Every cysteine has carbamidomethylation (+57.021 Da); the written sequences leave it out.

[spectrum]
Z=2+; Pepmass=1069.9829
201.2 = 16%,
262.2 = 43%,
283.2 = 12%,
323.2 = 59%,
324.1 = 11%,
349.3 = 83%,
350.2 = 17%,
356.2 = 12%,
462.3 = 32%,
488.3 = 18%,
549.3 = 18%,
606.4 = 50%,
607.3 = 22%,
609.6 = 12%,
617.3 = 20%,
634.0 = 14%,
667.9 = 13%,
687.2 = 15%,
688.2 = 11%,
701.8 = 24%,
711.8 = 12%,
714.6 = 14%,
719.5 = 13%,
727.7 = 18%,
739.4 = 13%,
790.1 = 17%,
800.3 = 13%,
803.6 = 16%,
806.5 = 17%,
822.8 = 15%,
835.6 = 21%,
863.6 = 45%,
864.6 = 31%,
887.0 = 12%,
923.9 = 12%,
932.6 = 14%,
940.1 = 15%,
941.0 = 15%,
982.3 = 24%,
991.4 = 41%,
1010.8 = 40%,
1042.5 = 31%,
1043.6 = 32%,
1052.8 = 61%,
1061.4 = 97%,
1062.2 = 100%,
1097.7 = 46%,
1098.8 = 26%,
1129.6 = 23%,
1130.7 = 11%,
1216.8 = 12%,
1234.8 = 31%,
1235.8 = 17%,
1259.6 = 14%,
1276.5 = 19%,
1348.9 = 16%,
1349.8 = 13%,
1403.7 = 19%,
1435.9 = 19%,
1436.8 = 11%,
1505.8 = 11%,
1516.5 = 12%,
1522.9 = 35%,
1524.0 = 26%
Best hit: ASTNNESSNHSFGSLGSLSDK
Probability correct: 99%
Modifications: none
Monoisotopic mass: 2137.9512 Da
Precursor error: +0.0 ppm
Intensity explained: 59%
Protein's organism: Homo sapiens
Residues the ladder does not order: A1-S2, T3-N5, D20-K21
Identified fragments: 1061.4 = precursor-H2O++, 349.3 = y3, 606.4 = y6, 1097.7 = y11, 863.6 = y9, 262.2 = y2, 991.4 = y19++, 1010.8 = y10, 1522.9 = y15, 462.3 = y4, 1234.8 = y12, 864.6 = y9 isotope, 1042.5 = b10, 1098.8 = y11 isotope, 1524.0 = y15 isotope, 1129.6 = b11, 607.3 = y6 isotope, 617.3 = b6, 1435.9 = y14, 1403.7 = b14-NH3, 549.3 = y5, 488.3 = b5, 350.2 = y3 isotope, 806.5 = y8, 1235.8 = y12 isotope, 1348.9 = y13, 1259.6 = b12-NH3, 719.5 = y7, 1349.8 = y13 isotope, 356.2 = b4-H2O, 1505.8 = y15-NH3 or a15, 1436.8 = y14 isotope, 1130.7 = b11 isotope

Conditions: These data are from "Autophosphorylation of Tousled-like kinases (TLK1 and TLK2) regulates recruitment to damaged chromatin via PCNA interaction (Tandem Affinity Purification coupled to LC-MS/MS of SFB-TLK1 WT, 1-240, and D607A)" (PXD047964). The sample comes from Homo sapiens. Proteolysis was carried out with trypsin. Mass spectrometer: Orbitrap Fusion Lumos. Expect fragment mass errors of up to 0.5 m/z.